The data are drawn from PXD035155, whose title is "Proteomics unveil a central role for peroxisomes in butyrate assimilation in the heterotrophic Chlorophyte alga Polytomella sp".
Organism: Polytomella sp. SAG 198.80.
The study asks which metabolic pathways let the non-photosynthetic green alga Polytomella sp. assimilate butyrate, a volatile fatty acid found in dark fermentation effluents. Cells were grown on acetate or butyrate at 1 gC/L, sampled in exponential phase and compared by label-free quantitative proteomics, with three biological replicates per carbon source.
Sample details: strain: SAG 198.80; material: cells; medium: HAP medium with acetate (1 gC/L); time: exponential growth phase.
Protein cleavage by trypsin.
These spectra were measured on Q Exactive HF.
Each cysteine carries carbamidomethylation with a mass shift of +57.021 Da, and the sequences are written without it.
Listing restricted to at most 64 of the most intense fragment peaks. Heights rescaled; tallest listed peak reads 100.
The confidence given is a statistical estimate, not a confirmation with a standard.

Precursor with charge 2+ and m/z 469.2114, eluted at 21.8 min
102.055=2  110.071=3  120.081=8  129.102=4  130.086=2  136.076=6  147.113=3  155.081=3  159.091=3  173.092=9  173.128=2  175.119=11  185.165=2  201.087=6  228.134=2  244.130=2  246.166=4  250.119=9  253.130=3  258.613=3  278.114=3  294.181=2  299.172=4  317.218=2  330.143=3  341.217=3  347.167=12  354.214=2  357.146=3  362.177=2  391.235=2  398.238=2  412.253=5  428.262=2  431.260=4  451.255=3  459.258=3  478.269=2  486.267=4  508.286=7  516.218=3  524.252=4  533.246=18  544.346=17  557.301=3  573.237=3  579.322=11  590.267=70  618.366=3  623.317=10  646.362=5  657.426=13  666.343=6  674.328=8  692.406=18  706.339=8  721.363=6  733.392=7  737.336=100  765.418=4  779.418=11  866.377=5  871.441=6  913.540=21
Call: AEFGWGDR (confident, 99%)
Error: -0.8 ppm | Backbone bonds with an ion: 6 of 7 | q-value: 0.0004 | Neutral mass: 936.408 Da
Peak assignments:
E immonium 102.055
F immonium 120.081
W immonium 159.091
a2 173.092
y1 175.119
b2 201.087
y4-NH3++ 258.613
b3-H2O 330.143
y3 347.167
y4-NH3 516.218
y4 533.246
y5 590.267
y6 737.336
y7 866.377